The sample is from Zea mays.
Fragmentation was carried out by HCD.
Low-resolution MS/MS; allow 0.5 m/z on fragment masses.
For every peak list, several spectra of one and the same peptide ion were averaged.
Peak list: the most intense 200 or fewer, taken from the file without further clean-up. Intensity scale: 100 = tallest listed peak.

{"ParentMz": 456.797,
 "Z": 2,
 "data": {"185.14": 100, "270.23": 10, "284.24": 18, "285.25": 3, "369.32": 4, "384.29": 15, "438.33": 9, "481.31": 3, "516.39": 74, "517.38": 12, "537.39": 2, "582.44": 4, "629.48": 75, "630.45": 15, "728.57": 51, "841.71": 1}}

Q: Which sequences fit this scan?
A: ALVLGVNVK, firm, 99%

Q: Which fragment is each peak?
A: 516.39 y5, 629.48 y6, 728.57 y7, 841.71 y8, 185.14 b2, 284.24 b3, 369.32 a4, 517.38 y5+i, 630.45 y6+i

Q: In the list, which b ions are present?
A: b2 and b3.

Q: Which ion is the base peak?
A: The peak at m/z 185.14 comes from b2, that is, the first 2 residues (AL), charge 1+.